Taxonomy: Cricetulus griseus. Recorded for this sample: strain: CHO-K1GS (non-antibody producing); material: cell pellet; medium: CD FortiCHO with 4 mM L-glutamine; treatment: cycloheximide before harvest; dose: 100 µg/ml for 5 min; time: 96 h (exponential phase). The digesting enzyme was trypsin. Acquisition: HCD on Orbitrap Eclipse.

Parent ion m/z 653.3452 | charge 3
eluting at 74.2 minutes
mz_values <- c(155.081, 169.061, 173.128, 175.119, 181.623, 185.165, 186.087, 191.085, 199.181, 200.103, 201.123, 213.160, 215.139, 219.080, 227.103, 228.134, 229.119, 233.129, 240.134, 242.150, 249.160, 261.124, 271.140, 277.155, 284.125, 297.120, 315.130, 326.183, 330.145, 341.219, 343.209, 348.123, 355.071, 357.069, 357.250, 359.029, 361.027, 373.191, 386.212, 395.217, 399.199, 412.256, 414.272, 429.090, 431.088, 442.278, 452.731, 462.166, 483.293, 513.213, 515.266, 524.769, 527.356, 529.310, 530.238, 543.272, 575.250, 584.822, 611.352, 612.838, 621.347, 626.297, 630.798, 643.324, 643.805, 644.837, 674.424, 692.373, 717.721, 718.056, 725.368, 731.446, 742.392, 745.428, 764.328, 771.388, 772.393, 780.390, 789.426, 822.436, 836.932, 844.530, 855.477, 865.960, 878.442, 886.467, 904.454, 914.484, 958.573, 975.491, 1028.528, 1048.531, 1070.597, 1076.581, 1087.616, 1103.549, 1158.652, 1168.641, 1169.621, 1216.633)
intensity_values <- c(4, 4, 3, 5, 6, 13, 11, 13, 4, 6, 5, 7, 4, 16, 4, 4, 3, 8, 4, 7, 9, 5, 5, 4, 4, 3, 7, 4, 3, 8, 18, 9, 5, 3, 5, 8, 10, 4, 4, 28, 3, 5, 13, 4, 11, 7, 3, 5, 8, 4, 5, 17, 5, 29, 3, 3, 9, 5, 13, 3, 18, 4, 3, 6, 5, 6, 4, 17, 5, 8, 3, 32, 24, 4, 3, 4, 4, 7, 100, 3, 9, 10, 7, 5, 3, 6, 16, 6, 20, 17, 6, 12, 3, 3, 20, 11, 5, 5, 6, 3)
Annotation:
175.119,y1 +R
343.209,y3 +PA
442.278,y4 +V
529.310,y5 +S
692.373,y6 +Y
789.426,y7 +P
395.217,y7++
904.454,y8 +D
452.731,y8++
975.491,y9 +A
1103.549,y10 +Q
1216.633,y11 +L
213.160,b2 +LV
341.219,b3 +Q
412.256,b4 +A
483.293,b5 +A
611.352,b6 +Q
742.392,b7 +M
855.477,b8 +L
326.183,y3-NH3
772.393,y7-NH3
386.212,y7-H2O++
543.272,y10-H2O++
725.368,b7-NH3
185.165,a2
200.103,int QA
228.134,int VQ
233.129,int PY-CO
242.150,int LQ
261.124,int PY
271.140,int QAA
284.125,int ADP
315.130,int QAD
373.191,int QML
399.199,int QAAQ
Match: LVQAAQMLQADPYSVPAR
Conf.: firm, 99%
Modified residues: none | Molecular formula: C86H140N24O26S | Calculated monoisotopic mass: 1957.0091 Da | Bonds covered: 15 of 17 | Precursor neutral mass: 1957.014 Da | Stretches of unproven order: L1-V2, P16-A17
Likely co-fragmented peptide: M[+15.9949]AENLGFLGPLK [z=2] - b2 219.080, b3 348.123, y3 357.250, y4 414.272, b4 462.166, y5 527.356, b5 575.250, y6 674.424, y7 731.446, y8 844.530, y9 958.573, y10 1087.616, y11 1158.652